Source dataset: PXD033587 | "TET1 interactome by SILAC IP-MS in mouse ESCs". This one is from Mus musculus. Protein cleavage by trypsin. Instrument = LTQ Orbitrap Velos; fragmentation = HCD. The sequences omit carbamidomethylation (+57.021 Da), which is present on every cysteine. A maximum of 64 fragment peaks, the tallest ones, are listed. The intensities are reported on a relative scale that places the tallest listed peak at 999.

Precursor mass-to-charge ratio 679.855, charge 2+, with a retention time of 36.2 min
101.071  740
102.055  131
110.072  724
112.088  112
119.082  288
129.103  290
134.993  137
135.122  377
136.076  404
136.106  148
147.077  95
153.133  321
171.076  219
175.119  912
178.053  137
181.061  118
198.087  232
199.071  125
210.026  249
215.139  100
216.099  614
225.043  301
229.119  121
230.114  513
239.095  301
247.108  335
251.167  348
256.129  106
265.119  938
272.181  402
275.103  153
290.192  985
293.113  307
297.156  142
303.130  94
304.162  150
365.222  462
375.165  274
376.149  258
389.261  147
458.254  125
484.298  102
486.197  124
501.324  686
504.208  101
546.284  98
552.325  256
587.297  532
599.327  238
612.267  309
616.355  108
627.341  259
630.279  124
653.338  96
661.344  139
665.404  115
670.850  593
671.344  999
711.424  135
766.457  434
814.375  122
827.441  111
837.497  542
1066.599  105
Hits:
- EYTQATIYVHK[+6.0201] (prob. 0.99)
Mods: a heavy SILAC label on K11
Chemical formula: C56[13C]6H93N15O19
Intensity explained: 48%
Backbone bonds with an ion: 8 of 10
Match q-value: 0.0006
Protein match: Ubiquitin carboxyl-terminal hydrolase 48 (Usp48, Q3V0C5)
Position in protein: 875-885
Species: Mus musculus
Order not shown by the fragments: E1-Y2, T3-Q4
Ions assigned:
101.071  740 Imm-Q
102.055  131 a1
110.072  724 Imm-H
112.088  112 ?
119.082  288 ?
129.103  290 ?
134.993  137 ?
135.122  377 y1-H2O
136.076  404 Imm-Y
136.106  148 y1-NH3
147.077  95 ?
153.133  321 y1
171.076  219 ?
175.119  912 ?
178.053  137 ?
181.061  118 ?
198.087  232 ?
199.071  125 ?
210.026  249 ?
215.139  100 ?
216.099  614 ?
225.043  301 ?
229.119  121 ?
230.114  513 ?
239.095  301 ?
247.108  335 ?
251.167  348 ?
256.129  106 ?
265.119  938 a2
272.181  402 y2-H2O
275.103  153 b2-H2O
290.192  985 y2
293.113  307 b2
297.156  142 ?
303.130  94 ?
304.162  150 ?
365.222  462 ?
375.165  274 ?
376.149  258 b3-H2O
389.261  147 y3
458.254  125 ?
484.298  102 ?
486.197  124 ?
501.324  686 ?
504.208  101 b4-H2O
546.284  98 ?
552.325  256 y4
587.297  532 ?
599.327  238 ?
612.267  309 ?
616.355  108 ?
627.341  259 ?
630.279  124 ?
653.338  96 ?
661.344  139 ?
665.404  115 y5
670.850  593 precursor-H2O²⁺
671.344  999 precursor-NH3²⁺
711.424  135 ?
766.457  434 y6
814.375  122 ?
827.441  111 ?
837.497  542 y7
1066.599  105 y9